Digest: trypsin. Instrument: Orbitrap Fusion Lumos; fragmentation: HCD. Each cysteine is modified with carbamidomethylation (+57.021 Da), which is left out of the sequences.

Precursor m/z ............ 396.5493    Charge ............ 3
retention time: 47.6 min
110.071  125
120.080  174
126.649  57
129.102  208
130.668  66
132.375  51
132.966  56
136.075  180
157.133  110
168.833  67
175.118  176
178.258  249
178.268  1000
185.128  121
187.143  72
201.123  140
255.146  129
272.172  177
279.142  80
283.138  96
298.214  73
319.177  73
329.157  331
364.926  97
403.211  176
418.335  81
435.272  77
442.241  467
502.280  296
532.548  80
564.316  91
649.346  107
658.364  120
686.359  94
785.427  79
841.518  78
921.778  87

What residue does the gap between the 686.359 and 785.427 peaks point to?
Subtraction gives 99.068, which matches the residue mass of valine (V) (99.068).

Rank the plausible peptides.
{"RGDLPFVMPR": "firm, 99%"}

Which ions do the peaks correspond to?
[(120.080, "immonium F"), (175.118, "y1"), (255.146, "y2-17"), (272.172, "y2"), (329.157, "b3"), (403.211, "y3"), (442.241, "b4"), (502.280, "y4"), (649.346, "y5"), (658.364, "a6"), (686.359, "b6"), (785.427, "b7")]

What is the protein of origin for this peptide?
Myosin-9 (MYH9, A0A2I3M0W4, Papio anubis), residues 1944 to 1953.

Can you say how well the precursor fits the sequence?
Using the theoretical m/z of 396.5500, one obtains an error of -1.7 ppm.

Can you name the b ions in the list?
b3, b4, b6 and b7.